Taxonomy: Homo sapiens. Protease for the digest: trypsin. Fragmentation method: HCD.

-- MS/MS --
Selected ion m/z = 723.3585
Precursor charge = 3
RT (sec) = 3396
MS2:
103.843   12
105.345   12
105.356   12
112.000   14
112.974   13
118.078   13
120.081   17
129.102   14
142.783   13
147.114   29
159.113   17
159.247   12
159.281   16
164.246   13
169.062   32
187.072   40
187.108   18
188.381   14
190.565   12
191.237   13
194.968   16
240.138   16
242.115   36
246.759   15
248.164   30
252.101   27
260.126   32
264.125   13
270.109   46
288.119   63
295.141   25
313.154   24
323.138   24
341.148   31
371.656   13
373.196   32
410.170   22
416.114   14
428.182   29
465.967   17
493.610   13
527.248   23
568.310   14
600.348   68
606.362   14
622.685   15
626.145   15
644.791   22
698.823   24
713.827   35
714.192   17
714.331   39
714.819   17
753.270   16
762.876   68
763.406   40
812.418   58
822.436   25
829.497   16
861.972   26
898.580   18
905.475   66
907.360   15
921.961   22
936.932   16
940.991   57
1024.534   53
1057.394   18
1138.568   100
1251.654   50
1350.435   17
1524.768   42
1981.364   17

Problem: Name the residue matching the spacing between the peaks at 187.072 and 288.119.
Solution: Measured gap 101.047 versus residue mass 101.048: a match to threonine (T).

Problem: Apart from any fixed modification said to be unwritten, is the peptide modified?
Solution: Yes, the peptide carries acetylation on the N-terminus and carbamidomethylation on C8.

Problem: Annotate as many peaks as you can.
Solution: 147.114 = y1+, 600.348 = y5+, 763.406 = y6+, 1024.534 = y8+, 1138.568 = y9+, 1251.654 = y10+, 1524.768 = y12+, 762.876 = y12++, 812.418 = y13++, 905.475 = y15++, 940.991 = y16++, 187.072 = b2+, 288.119 = b3+, 129.102 = y1-H2O+, 169.062 = b2-H2O+, 270.109 = b3-H2O+, 341.148 = b4-H2O+, 428.182 = b5-H2O+, 527.248 = b6-H2O+, 260.126 = a3+, 159.113 = int SV-CO, 187.108 = int SV, 120.081 = Imm-F

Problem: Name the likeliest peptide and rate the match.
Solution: (+42.01)-SGTASVVC(+57.02)LLNNFYPREAK
Estimated confidence: 90%

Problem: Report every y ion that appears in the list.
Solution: y1, y5, y6, y8, y9, y10, y12, y13, y15 and y16.

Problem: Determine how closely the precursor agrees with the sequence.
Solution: Since the calculated m/z is 723.3650, the error works out to -9.0 ppm.

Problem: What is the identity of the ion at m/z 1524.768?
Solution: m/z 1524.768 is identified as y12+, representing the last 12 residues (CLLNNFYPREAK), charge 1+.

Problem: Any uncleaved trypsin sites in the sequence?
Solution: missed=1; after R16.